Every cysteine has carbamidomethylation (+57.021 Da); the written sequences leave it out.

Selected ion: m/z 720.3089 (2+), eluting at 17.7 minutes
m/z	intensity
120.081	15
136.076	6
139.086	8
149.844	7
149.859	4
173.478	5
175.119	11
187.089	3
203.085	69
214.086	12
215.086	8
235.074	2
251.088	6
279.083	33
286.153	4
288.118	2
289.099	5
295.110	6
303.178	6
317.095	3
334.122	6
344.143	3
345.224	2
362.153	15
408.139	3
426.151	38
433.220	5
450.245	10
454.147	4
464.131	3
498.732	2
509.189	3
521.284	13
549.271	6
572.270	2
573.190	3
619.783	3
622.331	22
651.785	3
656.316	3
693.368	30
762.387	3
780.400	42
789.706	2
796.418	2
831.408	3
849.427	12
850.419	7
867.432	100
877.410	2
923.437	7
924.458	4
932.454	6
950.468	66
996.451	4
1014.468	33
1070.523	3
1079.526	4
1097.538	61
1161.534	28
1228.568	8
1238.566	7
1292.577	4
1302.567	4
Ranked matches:
  M(ox)MFM(ox)SSATAFQR - 0.95
  MM(ox)FM(ox)SSATAFQR - 0.05
Mods: oxidation on M1 and oxidation on M4
Chemical formula: C60H94N16O19S3
Error: -0.8 ppm
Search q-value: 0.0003
Source protein: Microsomal glutathione S-transferase 1 (Mgst1, Q91VS7)
Measured neutral mass: 1438.603 Da
Order not fixed by the main ion series: none
Annotated peaks for the first candidate: 120.08 is Imm-F, 175.12 is y1+, 215.09 is b2-CH4SO+, 235.07 is M(ox)S internal, 251.09 is a2+, 279.08 is b2+, 286.15 is y2-NH3+, 295.11 is FM(ox) internal, 303.18 is y2+, 362.15 is b3-CH4SO+, 408.14 is b3-H2O+, 426.15 is b3+, 433.22 is y3-NH3+, 450.25 is y3+, 498.73 is y9-H2O++, 509.19 is b4-CH4SO+, 521.28 is y4+, 572.27 is y10-H2O++, 573.19 is b4+, 622.33 is y5+, 693.37 is y6+, 762.39 is y7-H2O+, 780.40 is y7+, 849.43 is y8-H2O+, 867.43 is y8+, 950.47 is y9-CH4SO+, 996.45 is y9-H2O+, 1014.47 is y9+, 1097.54 is y10-CH4SO+, 1161.53 is y10+, 1292.58 is y11+

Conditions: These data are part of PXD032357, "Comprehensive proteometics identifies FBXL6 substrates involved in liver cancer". The material is from Mus musculus. The sample: material: liver tissue; health: normal tissue. Proteins were cut into peptides with trypsin. Fragment spectra were generated by HCD and measured on Orbitrap Fusion.